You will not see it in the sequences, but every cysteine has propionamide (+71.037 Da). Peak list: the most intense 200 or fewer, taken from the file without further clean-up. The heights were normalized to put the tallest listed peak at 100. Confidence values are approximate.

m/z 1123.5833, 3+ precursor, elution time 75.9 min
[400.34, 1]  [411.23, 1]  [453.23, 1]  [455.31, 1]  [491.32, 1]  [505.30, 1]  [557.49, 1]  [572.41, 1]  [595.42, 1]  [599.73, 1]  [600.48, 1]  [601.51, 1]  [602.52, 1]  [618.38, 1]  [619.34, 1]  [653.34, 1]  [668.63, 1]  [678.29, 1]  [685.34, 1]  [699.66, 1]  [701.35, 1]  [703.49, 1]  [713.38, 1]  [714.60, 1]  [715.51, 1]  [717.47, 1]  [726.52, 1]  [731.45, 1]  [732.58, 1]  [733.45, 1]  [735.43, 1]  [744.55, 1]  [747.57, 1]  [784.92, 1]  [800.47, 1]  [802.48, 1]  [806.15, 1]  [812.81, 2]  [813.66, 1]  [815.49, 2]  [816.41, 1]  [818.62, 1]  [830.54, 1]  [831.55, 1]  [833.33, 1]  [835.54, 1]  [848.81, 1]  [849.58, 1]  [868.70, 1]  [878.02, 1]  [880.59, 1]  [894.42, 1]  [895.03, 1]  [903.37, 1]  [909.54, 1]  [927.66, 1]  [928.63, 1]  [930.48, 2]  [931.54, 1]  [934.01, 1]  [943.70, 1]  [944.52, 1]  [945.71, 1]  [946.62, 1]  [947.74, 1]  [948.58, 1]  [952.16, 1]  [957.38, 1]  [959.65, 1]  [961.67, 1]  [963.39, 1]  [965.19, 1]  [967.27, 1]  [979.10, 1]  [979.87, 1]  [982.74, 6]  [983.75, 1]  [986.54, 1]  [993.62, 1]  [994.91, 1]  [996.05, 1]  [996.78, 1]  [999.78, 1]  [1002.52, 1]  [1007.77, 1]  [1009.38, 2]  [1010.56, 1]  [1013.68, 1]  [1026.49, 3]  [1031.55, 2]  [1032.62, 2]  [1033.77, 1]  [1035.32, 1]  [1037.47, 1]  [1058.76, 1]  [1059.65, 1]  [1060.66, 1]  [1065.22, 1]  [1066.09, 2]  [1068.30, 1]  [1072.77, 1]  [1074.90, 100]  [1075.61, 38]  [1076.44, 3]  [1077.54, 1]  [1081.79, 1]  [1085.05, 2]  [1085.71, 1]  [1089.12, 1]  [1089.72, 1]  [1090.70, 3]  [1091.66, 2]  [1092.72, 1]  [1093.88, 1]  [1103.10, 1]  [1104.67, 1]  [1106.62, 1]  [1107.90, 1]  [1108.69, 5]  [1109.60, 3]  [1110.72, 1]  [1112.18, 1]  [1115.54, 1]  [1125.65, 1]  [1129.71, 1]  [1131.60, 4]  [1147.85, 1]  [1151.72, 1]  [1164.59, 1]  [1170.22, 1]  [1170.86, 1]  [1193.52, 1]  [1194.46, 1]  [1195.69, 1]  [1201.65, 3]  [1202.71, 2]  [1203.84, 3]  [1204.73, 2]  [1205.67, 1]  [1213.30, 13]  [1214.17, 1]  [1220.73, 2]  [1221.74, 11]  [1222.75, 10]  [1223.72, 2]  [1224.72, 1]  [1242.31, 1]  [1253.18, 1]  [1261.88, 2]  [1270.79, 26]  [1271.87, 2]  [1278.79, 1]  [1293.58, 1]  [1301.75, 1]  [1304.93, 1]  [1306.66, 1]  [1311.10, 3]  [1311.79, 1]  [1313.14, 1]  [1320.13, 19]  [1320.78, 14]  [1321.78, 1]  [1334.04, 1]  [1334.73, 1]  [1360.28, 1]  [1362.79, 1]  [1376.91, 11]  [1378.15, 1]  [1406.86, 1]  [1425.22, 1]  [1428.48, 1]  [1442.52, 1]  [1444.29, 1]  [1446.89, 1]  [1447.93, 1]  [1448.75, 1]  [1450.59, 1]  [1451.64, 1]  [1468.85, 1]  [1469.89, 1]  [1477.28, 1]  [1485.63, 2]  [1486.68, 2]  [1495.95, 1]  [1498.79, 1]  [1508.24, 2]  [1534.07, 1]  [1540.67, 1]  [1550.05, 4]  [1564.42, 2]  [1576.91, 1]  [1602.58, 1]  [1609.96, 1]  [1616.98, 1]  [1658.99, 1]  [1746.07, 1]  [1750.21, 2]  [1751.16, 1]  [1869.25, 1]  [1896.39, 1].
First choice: ELLDFIVDYLPSPLERPAVAVTDAQTDQPR (prob. 90%)
Modified residues: none; Mass error: -0.6 ppm; Intensity explained: 50%; Bond coverage: 8 of 29; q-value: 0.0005; Neutral mass: 3367.728 Da; Residues the ladder does not order: E1-I6, V7-Y9, P11-S12, P13-V19, A20-V21, T22-D23, A24-D27, Q28-R30
Peak labels: 1074.90 y20 2+, 1075.61 b19-H2O 2+, 1320.13 y24 2+, 1221.74 b10, 1222.75 b10 isotope, 982.74 y18 2+, 1108.69 b9, 1109.60 b9 isotope, 1090.70 b9-H2O, 1201.65 y11, 1202.71 y11 isotope, 1485.63 b27 2+, 1031.55 y9, 815.49 y7, 1091.66 b9-H2O isotope, 816.41 y7 isotope

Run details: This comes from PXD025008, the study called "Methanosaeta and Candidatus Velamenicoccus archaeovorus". Digested with trypsin. Acquisition: CID on LTQ Orbitrap Velos. Fragment m/z values are accurate only to about 0.5.